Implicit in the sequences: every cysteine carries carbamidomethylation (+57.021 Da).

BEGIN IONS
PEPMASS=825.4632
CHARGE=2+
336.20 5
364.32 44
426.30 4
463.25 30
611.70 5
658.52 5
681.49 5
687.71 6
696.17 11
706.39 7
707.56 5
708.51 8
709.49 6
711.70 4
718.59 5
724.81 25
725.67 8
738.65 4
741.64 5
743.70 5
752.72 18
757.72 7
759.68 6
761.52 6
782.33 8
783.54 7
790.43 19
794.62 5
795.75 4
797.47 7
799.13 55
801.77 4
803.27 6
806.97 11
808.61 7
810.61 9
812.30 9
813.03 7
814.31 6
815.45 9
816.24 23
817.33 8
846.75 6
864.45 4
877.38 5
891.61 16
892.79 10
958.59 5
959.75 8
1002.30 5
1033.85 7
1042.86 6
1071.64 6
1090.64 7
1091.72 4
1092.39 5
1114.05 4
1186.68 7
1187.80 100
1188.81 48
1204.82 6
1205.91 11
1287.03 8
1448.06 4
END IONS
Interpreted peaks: no assignments
Match: not identified

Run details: The sample under study is from Mus musculus. The sample: strain: 4T1; material: extracellular vesicles; treatment: paclitaxel; time: 72 h; medium: EV-depleted medium with 5% FBS. Data were collected on LTQ Orbitrap Elite. Fragment m/z values are accurate only to about 0.5.